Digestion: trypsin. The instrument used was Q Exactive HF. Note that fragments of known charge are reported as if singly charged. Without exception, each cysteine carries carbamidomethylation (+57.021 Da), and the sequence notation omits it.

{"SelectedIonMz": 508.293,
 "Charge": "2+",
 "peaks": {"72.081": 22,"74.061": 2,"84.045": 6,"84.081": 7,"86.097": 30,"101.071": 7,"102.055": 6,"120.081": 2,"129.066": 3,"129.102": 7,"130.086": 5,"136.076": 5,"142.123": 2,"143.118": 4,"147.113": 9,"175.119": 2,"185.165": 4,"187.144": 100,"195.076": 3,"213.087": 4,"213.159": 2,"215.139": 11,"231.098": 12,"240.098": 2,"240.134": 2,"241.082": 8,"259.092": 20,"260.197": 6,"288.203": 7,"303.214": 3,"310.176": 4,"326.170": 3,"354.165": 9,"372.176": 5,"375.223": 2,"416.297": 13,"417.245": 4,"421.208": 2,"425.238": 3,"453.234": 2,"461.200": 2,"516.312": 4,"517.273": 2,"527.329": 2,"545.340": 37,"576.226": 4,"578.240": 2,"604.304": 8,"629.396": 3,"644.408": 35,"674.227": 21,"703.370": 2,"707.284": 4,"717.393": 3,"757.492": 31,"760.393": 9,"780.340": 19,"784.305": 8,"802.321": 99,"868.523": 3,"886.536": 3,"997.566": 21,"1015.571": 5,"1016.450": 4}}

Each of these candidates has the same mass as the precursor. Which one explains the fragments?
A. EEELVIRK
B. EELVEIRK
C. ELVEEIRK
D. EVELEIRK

The answer is EELVEIRK, option B. The matched b and y ions number 6 for A, 9 for B, 5 for C and 5 for D.

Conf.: very strong
Assigned peaks: [(545.340, "y4"), (644.408, "y5"), (757.492, "y6"), (86.097, "immonium L/I"), (72.081, "immonium V"), (259.092, "b2"), (416.297, "y3"), (231.098, "a2"), (147.113, "y1"), (354.165, "b3-H2O"), (241.082, "b2-H2O"), (84.081, "immonium K-NH3"), (129.102, "y1-H2O"), (84.045, "immonium E-H2O"), (102.055, "a1"), (1015.571, "precursor"), (372.176, "b3"), (130.086, "y1-NH3"), (886.536, "y7"), (868.523, "y7-H2O"), (303.214, "y2"), (527.329, "y4-H2O"), (453.234, "b4-H2O")]